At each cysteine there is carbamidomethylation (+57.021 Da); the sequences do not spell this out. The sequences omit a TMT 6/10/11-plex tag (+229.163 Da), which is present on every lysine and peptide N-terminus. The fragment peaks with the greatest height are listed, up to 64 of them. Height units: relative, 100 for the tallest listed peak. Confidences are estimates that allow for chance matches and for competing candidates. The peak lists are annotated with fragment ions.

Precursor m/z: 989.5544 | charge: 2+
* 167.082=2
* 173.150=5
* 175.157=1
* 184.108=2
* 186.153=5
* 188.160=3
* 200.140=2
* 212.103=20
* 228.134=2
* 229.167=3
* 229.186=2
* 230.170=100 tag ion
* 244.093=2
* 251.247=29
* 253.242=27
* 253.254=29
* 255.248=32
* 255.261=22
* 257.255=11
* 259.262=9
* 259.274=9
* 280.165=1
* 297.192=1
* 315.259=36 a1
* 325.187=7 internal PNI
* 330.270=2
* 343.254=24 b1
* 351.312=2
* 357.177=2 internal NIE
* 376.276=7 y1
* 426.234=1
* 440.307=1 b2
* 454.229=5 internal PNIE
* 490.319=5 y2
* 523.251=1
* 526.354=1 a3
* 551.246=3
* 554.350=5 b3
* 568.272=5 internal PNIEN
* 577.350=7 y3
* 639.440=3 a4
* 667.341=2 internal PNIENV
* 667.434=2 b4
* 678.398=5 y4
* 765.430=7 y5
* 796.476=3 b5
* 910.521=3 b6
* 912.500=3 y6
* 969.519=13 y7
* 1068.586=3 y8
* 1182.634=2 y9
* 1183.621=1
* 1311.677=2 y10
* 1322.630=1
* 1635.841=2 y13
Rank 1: IPNIENVGFSTSNK (99%)
Chemical formula: C82[13C]8H146N20[15N]2O27; Calculated mass: 1977.0937 Da; Precursor error: +0.3 ppm; Cleavages seen: 13 of 13; Protein's organism: Mytilus galloprovincialis; Measured neutral mass: 1977.094 Da

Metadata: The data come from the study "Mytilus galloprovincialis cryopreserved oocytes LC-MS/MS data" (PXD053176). The sample comes from Mytilus galloprovincialis. Experimental condition: material: oocytes; multiplexed conditions: seawater control, DMSO 1.5 M, ethylene glycol 1.5 M, each cryoprotectant with flash freezing or monitored slow freezing; fraction: 7. Enzymatic digestion was performed using trypsin. The mass spectrometer used for acquisition was LTQ Orbitrap Elite.